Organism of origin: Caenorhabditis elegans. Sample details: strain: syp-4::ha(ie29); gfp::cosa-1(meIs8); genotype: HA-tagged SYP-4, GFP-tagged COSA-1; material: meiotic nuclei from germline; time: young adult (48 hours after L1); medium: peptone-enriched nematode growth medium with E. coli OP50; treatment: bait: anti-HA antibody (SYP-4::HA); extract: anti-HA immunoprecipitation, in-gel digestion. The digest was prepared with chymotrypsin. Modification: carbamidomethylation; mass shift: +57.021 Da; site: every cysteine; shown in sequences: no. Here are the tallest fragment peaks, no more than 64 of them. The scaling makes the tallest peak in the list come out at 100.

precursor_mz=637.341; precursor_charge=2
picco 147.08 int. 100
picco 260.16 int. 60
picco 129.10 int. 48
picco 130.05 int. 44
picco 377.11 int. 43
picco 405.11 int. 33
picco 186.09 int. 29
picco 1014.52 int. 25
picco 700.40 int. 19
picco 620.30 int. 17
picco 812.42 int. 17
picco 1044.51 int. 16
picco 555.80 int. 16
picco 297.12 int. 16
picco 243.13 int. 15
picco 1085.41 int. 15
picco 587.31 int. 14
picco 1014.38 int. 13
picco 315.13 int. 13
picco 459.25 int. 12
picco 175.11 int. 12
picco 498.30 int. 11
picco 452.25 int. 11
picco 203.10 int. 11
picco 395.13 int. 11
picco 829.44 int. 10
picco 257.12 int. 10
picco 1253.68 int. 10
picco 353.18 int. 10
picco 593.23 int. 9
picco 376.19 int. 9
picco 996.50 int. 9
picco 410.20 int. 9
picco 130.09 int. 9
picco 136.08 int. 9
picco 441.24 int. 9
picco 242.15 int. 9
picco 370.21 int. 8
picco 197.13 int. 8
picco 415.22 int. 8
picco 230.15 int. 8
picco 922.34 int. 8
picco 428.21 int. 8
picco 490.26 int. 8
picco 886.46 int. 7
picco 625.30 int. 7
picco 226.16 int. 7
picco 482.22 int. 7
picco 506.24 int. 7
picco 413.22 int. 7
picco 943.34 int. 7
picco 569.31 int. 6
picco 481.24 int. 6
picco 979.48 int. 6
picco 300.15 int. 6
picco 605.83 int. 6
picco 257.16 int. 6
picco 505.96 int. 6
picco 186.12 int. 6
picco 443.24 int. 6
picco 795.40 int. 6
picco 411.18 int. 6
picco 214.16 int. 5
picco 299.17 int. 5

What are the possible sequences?
TTKQQLEGQIQ
Match confidence: very high

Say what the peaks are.
147.08 [y1], 260.16 [y2], 130.05 [y1-NH3], 186.09 [internal GQ], 1014.52 [b9], 700.40 [b6], 812.42 [b7-NH3], 297.12 [internal EGQ-H2O], 243.13 [y2-NH3], 587.31 [b5], 315.13 [internal EGQ], 459.25 [b4], 175.11 [a2], 498.30 [internal KQQL], 203.10 [b2], 829.44 [b7], 257.12 [internal QQ], 996.50 [b9-H2O], 441.24 [b4-H2O], 242.15 [y2-H2O], 370.21 [y3-H2O], 415.22 [b7++], 230.15 [internal TK], 428.21 [y4-NH3], 886.46 [b8], 569.31 [b5-H2O], 300.15 [internal LEG], 257.16 [internal KQ], 299.17 [internal GQI]

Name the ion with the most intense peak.
The signal at m/z 147.08 corresponds to y1, namely the last residue (Q), charge 1+.

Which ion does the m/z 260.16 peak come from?
m/z 260.16, ion y2, the last 2 residues (IQ), charge 1+.

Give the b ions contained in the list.
b2, b4, b5, b6, b7, b8 and b9.

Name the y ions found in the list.
y1 and y2.